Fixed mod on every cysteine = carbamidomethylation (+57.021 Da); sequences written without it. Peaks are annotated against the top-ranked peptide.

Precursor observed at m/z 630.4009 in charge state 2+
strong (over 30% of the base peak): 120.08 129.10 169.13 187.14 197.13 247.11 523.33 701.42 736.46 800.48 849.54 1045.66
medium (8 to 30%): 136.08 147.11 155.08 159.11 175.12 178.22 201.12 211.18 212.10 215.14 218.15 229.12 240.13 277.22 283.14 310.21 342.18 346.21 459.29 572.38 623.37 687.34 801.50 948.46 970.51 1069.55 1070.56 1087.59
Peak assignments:
  147.11 y1
  623.37 y5
  736.46 y6
  849.54 y7
  1045.66 y9
  523.33 y9^2
  215.14 b2
  129.10 y1-H2O
  197.13 b2-H2O
  187.14 a2
  136.08 imm Y
Top candidate: TLPVLLLYSIK
Match confidence: confident
Other possibilities: n/a
Modifications: none | Elemental formula: C62H106N12O15 | Calculated monoisotopic mass: 1258.7901 Da | Intensity explained: 41% | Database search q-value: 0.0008 | Protein's organism: Homo sapiens

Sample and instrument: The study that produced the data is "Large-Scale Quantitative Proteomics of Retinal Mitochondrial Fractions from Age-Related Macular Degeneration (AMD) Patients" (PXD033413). Sample species: Homo sapiens. The sample: material: retinal pigment epithelium, organelle-enriched fraction; clinical group: early AMD (Minnesota Grading System stage 2). The peptides come from proteins digested with trypsin. Acquisition instrument: Orbitrap Fusion Lumos.